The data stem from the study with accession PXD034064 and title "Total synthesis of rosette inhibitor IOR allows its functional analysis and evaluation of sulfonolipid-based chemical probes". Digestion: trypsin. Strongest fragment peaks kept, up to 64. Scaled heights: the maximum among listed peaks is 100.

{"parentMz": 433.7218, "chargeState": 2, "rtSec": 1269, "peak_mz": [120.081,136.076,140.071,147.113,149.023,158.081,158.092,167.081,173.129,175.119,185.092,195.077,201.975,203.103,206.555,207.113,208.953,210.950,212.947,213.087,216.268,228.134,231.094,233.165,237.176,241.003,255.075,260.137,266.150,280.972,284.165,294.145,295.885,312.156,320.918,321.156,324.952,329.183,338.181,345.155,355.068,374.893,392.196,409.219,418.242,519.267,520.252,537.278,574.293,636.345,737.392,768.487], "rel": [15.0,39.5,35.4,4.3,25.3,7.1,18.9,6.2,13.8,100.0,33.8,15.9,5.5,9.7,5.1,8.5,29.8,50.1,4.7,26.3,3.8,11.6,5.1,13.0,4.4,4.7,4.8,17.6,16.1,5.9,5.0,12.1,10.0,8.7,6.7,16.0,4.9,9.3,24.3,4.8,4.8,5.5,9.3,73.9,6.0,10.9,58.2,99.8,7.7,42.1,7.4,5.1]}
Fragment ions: 175.119 = y1; 338.181 = y2; 409.219 = y3; 537.278 = y4; 636.345 = y5; 737.392 = y6; 231.094 = b2; 158.092 = y1-NH3; 321.156 = y2-NH3; 392.196 = y3-NH3; 519.267 = y4-H2O; 520.252 = y4-NH3; 213.087 = b2-H2O; 312.156 = b3-H2O; 203.103 = a2; 228.134 = int VQ; 329.183 = int TVQ; 136.076 = immonium Y
Top candidate: ETVQAYR
Match confidence: secure, 99%
Elemental formula: C37H59N11O13; Theoretical neutral mass: 865.4294 Da; Mass error: -0.4 ppm; Share of listed intensity explained: 59%; Bond coverage: 6 of 6; Protein match: protein-tyrosine-phosphatase (PTSG_11235, F2USU1); Location: 5616-5622; Taxon: Salpingoeca rosetta; Measured neutral mass: 865.429 Da; Order not shown by the fragments: none